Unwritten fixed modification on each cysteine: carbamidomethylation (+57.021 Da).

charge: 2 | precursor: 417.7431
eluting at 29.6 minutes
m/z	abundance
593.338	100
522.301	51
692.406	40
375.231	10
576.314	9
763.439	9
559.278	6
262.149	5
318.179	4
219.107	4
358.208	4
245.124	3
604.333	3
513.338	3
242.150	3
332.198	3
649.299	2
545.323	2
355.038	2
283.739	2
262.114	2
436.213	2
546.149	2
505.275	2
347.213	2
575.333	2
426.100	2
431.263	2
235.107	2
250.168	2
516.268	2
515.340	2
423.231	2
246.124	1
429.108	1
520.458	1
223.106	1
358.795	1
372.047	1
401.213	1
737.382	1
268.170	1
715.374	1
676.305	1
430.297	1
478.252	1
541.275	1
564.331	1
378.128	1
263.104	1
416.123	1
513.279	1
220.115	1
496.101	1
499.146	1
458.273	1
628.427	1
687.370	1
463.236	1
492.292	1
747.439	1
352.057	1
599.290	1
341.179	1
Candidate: AAVAFLSR
Match confidence: 99%
Modifications: none; Calculated monoisotopic mass: 833.4759 Da; Share of listed intensity explained: 75%; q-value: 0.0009; Protein: S-layer protein (rsaA, P35828); Location: 158-165; Residues the ladder does not order: S7-R8
Annotation:
593.338 y5
522.301 y4
692.406 y6
375.231 y3
576.314 y5-NH3
763.439 y7
262.149 y2
318.179 internal VAF
358.208 y3-NH3
245.124 y2-NH3
242.150 b3
332.198 internal AFL
505.275 y4-NH3
575.333 y5-H2O
431.263 internal VAFL

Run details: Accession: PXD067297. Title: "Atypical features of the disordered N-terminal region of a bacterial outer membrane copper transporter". The material is from Caulobacter vibrioides NA1000. Conditions of this sample: strain: NA1000; medium: PYE. The protein sample was treated with trypsin for digestion. Note that the instrument was timsTOF Pro.